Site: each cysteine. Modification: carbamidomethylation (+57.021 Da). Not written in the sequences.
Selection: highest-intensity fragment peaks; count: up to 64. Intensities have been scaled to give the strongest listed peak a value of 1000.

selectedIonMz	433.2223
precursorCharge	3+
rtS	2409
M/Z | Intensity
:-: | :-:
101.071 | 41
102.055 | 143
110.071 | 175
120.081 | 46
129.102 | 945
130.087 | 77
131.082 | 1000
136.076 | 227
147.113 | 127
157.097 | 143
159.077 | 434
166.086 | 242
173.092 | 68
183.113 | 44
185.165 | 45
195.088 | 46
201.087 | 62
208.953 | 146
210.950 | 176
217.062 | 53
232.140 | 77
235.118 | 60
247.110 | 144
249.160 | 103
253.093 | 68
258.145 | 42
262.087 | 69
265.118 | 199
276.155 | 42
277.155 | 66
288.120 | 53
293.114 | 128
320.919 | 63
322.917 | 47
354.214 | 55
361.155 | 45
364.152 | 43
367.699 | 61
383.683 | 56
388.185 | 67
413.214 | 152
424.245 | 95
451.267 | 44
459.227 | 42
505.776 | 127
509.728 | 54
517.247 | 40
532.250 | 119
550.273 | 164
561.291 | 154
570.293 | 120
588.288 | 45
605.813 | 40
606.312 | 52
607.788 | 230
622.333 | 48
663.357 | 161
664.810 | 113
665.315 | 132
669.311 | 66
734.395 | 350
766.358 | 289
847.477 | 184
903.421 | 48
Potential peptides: {"SAEYLALHHEK": "high, 99%"}
Molecular formula: C58H88N16O18 | Calculated mass: 1296.6463 Da | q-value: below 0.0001
Assignments: 102.055 is Imm-E, 110.071 is Imm-H, 129.102 is y1-H2O, 130.087 is y1-NH3, 131.082 is a2, 136.076 is Imm-Y, 147.113 is y1, 159.077 is b2, 173.092 is internal-AE-CO, 201.087 is internal-AE, 249.160 is internal-YL-CO, 258.145 is y2-H2O, 265.118 is internal-EY-CO, 276.155 is y2, 277.155 is internal-YL, 288.120 is b3, 293.114 is internal-EY, 364.152 is internal-AEY, 367.699 is y6(2+), 413.214 is y3, 424.245 is y7(2+), 505.776 is y8(2+), 550.273 is y4, 561.291 is y9-H2O(2+), 570.293 is y9(2+), 605.813 is y10(2+), 606.312 is y10(2+) 13C, 663.357 is y5, 734.395 is y6, 847.477 is y7
Likely interfering peptide: GVVM(ox)NPVDHPHGGGEGR (4+, m/z 433.46): 157.097 is b2, 232.140 is y2, 517.247 is b5, 532.250 is y6, 669.311 is y7, 766.358 is y8, 903.421 is y9

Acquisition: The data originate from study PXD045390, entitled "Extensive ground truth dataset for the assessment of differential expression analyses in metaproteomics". The digestion used trypsin. Instrument: Orbitrap Exploris 480 (fragmentation by HCD).